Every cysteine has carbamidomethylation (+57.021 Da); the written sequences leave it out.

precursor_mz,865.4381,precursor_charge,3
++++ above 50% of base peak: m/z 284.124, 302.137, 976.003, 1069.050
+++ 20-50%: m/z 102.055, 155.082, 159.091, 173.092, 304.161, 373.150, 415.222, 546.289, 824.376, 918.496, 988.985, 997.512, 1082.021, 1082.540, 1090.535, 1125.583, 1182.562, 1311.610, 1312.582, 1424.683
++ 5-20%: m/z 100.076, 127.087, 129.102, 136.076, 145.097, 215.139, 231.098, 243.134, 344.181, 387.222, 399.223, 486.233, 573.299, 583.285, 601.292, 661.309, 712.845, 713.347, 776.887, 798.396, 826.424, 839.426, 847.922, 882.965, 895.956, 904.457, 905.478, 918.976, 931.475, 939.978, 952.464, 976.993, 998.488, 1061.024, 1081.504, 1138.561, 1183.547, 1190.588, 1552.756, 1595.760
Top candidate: ATELWDAIVK(carb)LETEKYDLEER
Certainty: 85%
Matched intensity: 68%
Source protein: Troponin T (TNT, Q9XZ71)
Protein positions: 198-218
Precursor neutral mass: 2593.292 Da
Order taken from the database: A1-T2, A7-I8, L18-E19, E20-R21
Peak labels: 102.055 = immonium E | 136.076 = immonium Y | 145.097 = a2 | 155.082 = b2-18 | 159.091 = immonium W | 173.092 = b2 | 215.139 = internal-EL-28 | 231.098 = internal-TE | 243.134 = internal-EL | 284.124 = b3-18 | 302.137 = b3 | 304.161 = y2 | 344.181 = internal-TEL | 373.150 = internal-WDA | 387.222 = a4 | 399.223 = internal-DAIV | 415.222 = b4 | 486.233 = internal-LWDA | 546.289 = y4 | 573.299 = a5 | 583.285 = b5-18 | 601.292 = b5 | 661.309 = y5 | 712.845 = y11(2+) | 713.347 = y11(2+) iso1 | 798.396 = y12(2+) | 824.376 = y6 | 839.426 = y13-17(2+) | 847.922 = y13(2+) | 895.956 = y14-17(2+) | 931.475 = y15-17(2+) | 939.978 = y15(2+) | 952.464 = y7 | 988.985 = y16-17(2+) | 997.512 = y16(2+) | 1081.504 = y8 | 1082.021 = y17-17(2+) | 1090.535 = y17(2+) | 1138.561 = y18-17(2+) | 1182.562 = y9 | 1311.610 = y10 | 1424.683 = y11 | 1595.760 = y12

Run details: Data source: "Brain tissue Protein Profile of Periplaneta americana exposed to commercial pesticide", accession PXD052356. The sample derives from Periplaneta americana. Recorded for this sample: material: brain tissue; treatment: commercial pesticide (Laxman Rekha). enzyme=trypsin. Peptides were fragmented with HCD and the spectra were recorded on Q Exactive.